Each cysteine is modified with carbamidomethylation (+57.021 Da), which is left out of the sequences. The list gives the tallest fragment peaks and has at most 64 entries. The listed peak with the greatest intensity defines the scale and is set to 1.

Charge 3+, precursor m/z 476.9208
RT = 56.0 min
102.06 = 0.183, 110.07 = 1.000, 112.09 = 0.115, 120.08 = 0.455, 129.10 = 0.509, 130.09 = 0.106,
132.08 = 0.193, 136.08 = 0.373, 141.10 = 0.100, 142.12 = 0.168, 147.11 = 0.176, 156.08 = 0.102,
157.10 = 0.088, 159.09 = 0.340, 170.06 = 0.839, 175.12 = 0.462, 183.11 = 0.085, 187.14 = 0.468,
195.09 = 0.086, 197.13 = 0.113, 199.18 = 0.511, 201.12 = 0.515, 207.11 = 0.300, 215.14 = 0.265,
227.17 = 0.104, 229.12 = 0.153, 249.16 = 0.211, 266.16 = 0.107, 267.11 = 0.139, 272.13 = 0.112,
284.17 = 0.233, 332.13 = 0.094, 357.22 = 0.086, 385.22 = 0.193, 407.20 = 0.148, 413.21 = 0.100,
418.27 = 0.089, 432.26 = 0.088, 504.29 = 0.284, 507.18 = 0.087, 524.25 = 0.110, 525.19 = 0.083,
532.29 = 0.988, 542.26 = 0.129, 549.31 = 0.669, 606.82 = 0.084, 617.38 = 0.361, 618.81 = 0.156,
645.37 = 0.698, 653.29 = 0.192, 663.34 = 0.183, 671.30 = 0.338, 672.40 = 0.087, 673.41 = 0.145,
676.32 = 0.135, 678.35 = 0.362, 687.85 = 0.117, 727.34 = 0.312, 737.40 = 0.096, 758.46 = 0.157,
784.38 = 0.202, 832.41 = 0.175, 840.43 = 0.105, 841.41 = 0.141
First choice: DRLFILEEEHK
Estimated confidence: 0.99
Formula: C64H101N17O20
Calculated mass: 1427.7409 Da
Precursor error: -0.2 ppm
Intensity explained: 46%
Cleavages seen: 9 of 10
Protein: Formimidoyltransferase-cyclodeaminase (ftcd, A0A8C4H032)
Organism: Dicentrarchus labrax
Neutral mass: 1427.741 Da
Ion assignments:
* 110.07 = imm H
* 532.29 = b4
* 645.37 = b5
* 129.10 = y1-H2O
* 120.08 = imm F
* 617.38 = a5
* 671.30 = y5
* 207.11 = y3++
* 504.29 = a4
* 284.17 = y2
* 784.38 = y6
* 385.22 = b3
* 653.29 = y5-H2O
* 102.06 = imm E
* 147.11 = y1
* 758.46 = b6
* 542.26 = y4
* 112.09 = imm R-NH3
* 272.13 = b2
* 524.25 = y4-H2O
* 266.16 = y2-H2O
* 130.09 = y1-NH3
* 413.21 = y3
* 357.22 = a3
* 525.19 = int. EEEH

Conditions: Biological source: Dicentrarchus labrax. enzyme=trypsin. The experiment used Q Exactive as its mass spectrometer.